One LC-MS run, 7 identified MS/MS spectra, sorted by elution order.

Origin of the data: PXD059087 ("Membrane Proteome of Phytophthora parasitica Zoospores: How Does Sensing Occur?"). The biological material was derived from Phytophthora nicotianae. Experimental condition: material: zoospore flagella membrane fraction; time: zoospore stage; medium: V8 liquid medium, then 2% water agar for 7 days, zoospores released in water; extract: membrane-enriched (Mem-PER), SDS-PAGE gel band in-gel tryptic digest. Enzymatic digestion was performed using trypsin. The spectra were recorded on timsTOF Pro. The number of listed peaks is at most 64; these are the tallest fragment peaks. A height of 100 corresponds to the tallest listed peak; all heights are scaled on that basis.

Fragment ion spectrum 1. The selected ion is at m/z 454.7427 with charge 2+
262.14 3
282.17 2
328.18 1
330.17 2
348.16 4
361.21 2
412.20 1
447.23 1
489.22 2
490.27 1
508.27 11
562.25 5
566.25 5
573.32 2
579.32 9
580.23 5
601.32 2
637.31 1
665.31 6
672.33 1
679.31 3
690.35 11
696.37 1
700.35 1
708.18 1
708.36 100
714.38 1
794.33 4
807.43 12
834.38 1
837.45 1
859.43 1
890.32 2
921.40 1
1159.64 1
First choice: TVEAFVDK, 0.99
Cleavages seen: 6 of 7
Residues whose order the peaks leave open: D7-K8
Explained peaks: [(262.14, "y2"), (348.16, "int EAF"), (361.21, "y3"), (447.23, "int VEAF"), (490.27, "y4-H2O"), (508.27, "y4"), (579.32, "y5"), (690.35, "y6-H2O"), (708.36, "y6"), (807.43, "y7")]

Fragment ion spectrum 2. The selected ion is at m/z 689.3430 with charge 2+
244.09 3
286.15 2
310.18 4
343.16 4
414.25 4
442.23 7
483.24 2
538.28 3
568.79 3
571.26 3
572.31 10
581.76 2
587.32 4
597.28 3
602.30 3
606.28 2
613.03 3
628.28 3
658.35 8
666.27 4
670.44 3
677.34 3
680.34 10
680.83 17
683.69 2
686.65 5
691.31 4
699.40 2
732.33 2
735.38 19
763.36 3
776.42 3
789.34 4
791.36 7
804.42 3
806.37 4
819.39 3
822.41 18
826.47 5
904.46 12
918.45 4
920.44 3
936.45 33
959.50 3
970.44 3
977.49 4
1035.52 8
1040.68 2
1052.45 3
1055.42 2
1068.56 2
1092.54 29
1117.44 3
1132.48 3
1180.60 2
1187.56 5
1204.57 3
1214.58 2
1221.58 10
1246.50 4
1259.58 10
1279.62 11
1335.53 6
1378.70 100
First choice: VGEGVNSYYVYK, 0.99
Cleavages seen: 8 of 11
Residues whose order the peaks leave open: V1-G2, Y9-V10, Y11-K12
Explained peaks: [(244.09, "int GEG"), (286.15, "b3"), (310.18, "y2"), (343.16, "b4"), (442.23, "b5"), (572.31, "y4"), (602.30, "y10-H2O 2+"), (680.34, "prec-H2O 2+"), (680.83, "prec-NH3 2+"), (735.38, "y5"), (789.34, "b8-NH3"), (806.37, "b8"), (822.41, "y6"), (918.45, "y7-H2O"), (936.45, "y7"), (1035.52, "y8"), (1092.54, "y9"), (1204.57, "y10-NH3"), (1221.58, "y10")]

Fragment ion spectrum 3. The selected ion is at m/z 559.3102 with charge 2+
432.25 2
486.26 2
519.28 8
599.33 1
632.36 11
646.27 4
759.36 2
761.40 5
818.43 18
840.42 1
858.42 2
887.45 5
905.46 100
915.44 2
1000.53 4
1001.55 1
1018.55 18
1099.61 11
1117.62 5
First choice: VLSGELSGDLK, 0.99
Cleavages seen: 8 of 10
Residues whose order the peaks leave open: G8-D9, L10-K11
Explained peaks: [(432.25, "y4"), (486.26, "b5"), (519.28, "y5"), (599.33, "b6"), (632.36, "y6"), (761.40, "y7"), (818.43, "y8"), (840.42, "b9-H2O"), (858.42, "b9"), (887.45, "y9-H2O"), (905.46, "y9"), (1000.53, "y10-H2O"), (1018.55, "y10"), (1117.62, "prec")]

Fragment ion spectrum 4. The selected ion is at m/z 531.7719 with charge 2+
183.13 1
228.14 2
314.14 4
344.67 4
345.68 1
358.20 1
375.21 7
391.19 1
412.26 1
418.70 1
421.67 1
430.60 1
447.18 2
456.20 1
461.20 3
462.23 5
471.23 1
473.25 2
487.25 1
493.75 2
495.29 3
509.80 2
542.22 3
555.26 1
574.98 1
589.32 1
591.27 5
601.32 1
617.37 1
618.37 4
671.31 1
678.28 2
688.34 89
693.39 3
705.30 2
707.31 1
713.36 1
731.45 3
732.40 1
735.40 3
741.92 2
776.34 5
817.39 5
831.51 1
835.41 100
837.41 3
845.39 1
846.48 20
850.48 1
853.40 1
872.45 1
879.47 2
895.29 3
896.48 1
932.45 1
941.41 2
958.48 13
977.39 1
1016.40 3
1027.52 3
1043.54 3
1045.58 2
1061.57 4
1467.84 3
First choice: NIFPESPMK, 0.99
Cleavages seen: 5 of 8
Residues whose order the peaks leave open: N1-I2, P7-K9
Explained peaks: [(314.14, "int PES"), (344.67, "y6 2+"), (375.21, "b3"), (461.20, "int FPES"), (462.23, "y4"), (591.27, "y5"), (671.31, "b6-NH3"), (688.34, "b6"), (817.39, "y7-H2O"), (835.41, "y7")]

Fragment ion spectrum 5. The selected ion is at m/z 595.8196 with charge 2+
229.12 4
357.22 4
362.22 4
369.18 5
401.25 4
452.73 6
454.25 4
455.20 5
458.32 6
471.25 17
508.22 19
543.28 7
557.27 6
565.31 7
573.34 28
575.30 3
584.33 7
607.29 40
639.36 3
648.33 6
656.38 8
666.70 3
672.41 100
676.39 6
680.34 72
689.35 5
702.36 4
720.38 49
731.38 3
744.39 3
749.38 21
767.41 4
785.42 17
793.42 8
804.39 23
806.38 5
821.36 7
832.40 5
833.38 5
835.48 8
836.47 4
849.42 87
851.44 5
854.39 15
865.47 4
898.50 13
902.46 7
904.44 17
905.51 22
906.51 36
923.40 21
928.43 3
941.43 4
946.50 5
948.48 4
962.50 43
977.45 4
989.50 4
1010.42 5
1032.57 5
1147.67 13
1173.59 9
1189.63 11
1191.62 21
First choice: EVIELVDAM[Oxidation]R, 0.85
Cleavages seen: 5 of 9
Residues whose order the peaks leave open: E1-V2, D7-R10
Explained peaks: [(229.12, "b2"), (471.25, "b4"), (508.22, "y4"), (584.33, "b5"), (607.29, "y5"), (656.38, "y6-CH4SO"), (702.36, "y6-H2O"), (720.38, "y6"), (785.42, "y7-CH4SO"), (832.40, "y7-NH3"), (849.42, "y7"), (851.44, "b8-H2O"), (898.50, "y8-CH4SO"), (962.50, "y8")]

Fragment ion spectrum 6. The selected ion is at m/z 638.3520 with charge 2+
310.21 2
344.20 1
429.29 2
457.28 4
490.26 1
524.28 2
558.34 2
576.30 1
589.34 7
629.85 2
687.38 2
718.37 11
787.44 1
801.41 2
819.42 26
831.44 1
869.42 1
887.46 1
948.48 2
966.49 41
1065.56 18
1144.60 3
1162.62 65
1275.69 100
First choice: LPVFTEVEVSR, 0.99
Cleavages seen: 7 of 10
Residues whose order the peaks leave open: E8-R11
Explained peaks: [(310.21, "b3"), (344.20, "y3-NH3"), (429.29, "a4"), (457.28, "b4"), (490.26, "y4"), (524.28, "y9-H2O 2+"), (558.34, "b5"), (589.34, "y5"), (687.38, "b6"), (718.37, "y6"), (801.41, "y7-H2O"), (819.42, "y7"), (948.48, "y8-H2O"), (966.49, "y8"), (1065.56, "y9"), (1144.60, "y10-H2O"), (1162.62, "y10"), (1275.69, "prec")]

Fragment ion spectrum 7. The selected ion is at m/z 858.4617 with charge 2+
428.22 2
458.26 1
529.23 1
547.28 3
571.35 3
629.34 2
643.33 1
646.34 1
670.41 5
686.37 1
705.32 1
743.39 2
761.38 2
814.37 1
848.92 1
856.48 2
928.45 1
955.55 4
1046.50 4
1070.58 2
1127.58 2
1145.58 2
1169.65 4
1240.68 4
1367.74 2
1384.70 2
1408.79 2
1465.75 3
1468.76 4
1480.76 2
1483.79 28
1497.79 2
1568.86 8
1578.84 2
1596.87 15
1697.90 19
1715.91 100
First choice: IKESIVGEVDVAQDLT, 0.99
Cleavages seen: 10 of 15
Residues whose order the peaks leave open: I1-S4, G7-E8, Q13-D14
Explained peaks: [(428.22, "int AQDL"), (458.26, "b4"), (547.28, "y5"), (571.35, "b5"), (646.34, "y6"), (670.41, "b6"), (761.38, "y7"), (856.48, "b8"), (955.55, "b9"), (1046.50, "y10"), (1070.58, "b10"), (1127.58, "y11-H2O"), (1145.58, "y11"), (1169.65, "b11"), (1240.68, "b12"), (1465.75, "b14-H2O"), (1483.79, "b14"), (1568.86, "a15"), (1578.84, "b15-H2O"), (1596.87, "b15"), (1715.91, "prec")]